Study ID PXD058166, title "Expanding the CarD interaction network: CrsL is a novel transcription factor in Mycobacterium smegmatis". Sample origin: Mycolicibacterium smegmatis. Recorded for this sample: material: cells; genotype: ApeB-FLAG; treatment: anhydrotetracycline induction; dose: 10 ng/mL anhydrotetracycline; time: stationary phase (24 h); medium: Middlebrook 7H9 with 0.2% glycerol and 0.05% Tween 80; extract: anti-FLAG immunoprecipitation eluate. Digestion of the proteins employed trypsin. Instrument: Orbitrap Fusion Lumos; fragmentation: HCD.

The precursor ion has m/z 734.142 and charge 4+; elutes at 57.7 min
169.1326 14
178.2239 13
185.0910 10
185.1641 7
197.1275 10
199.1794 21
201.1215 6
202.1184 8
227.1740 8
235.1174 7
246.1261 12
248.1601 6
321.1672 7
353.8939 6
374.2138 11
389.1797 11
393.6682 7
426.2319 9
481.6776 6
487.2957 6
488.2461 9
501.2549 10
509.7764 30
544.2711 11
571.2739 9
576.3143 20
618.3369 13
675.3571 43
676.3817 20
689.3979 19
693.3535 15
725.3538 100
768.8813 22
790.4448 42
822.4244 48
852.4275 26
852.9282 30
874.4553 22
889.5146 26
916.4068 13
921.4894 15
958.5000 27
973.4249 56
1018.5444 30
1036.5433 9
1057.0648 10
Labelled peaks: y3 = 374.2138 | y4 = 487.2957 | y5 = 618.3369 | y6 = 675.3571 | y7 = 822.4244 | y8 = 921.4894 | y9 = 1018.5444 | y9^2 = 509.7764 | b16^2 = 874.4553 | b18^2 = 958.5000 | a2 = 185.1641 | int. TWT = 389.1797 | int. RGTW = 501.2549
Candidate sequences:
1. VIPHGLTAELDRGTWTPAPVFGMIAQR (prob. 0.90)
Mods: none; Explained intensity: 32%; Order taken from the database: V1-T16, P17-A18, A25-R27